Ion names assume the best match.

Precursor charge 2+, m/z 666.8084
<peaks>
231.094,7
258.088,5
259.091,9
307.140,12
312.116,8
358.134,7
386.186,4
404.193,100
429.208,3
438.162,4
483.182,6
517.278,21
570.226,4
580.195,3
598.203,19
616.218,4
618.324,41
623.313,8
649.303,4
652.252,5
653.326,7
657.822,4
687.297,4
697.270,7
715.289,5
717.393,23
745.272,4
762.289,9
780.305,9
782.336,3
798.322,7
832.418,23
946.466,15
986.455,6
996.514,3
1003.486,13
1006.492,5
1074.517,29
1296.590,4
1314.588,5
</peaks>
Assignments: y2 +C[+57.0215]K 307.140; y3 +P 404.193; y4 +L 517.278; y5 +T 618.324; y6 +V 717.393; y7 +D 832.418; y8 +N 946.466; y9 +G 1003.486; y10 +A 1074.517; b2 +EE 259.091; b6 616.218; b7 +V 715.289; y3-H2O 386.186; y9-NH3 986.455; b3-H2O 312.116; b5-H2O 483.182; b6-H2O 598.203; b7-H2O 697.270; b8-H2O 798.322; a2 231.094; internal PC[+57.0215] 258.088; internal AGND 358.134
First choice: EEAGNDVTLPC[+57.0215]K
Confidence: 0.99
Bonds covered: 9 of 11 | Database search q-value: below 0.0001

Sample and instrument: The peptides come from proteins digested with trypsin. Acquired on timsTOF Pro.